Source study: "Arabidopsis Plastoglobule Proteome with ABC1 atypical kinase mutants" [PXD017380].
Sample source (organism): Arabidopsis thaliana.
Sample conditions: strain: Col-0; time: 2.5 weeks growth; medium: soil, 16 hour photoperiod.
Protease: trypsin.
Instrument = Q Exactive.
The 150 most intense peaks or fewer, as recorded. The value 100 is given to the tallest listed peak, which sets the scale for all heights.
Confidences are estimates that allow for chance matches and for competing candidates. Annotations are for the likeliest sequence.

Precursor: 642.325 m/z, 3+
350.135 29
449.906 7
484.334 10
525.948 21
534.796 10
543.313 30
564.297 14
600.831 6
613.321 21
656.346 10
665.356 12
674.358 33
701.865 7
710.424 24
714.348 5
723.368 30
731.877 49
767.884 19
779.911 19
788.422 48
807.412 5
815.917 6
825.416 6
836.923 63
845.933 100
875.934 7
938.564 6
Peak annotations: 543.313 -> y8²⁺; 600.831 -> y9²⁺; 674.358 -> y10²⁺; 731.877 -> y11²⁺; 788.422 -> y12²⁺; 525.948 -> y12³⁺; 845.933 -> y13²⁺; 350.135 -> b3; 875.934 -> b14²⁺; 938.564 -> y7-H2O; 534.796 -> y8-NH3²⁺; 665.356 -> y10-H2O²⁺; 723.368 -> y11-NH3²⁺; 779.911 -> y12-NH3²⁺; 836.923 -> y13-H2O²⁺
Proposed sequence: SFDIDFDERLENIRR 99%
Bonds covered: 7 of 14; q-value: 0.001; Observed mass: 1923.953 Da; Order not fixed by the main ion series: S1-F2, E8-R14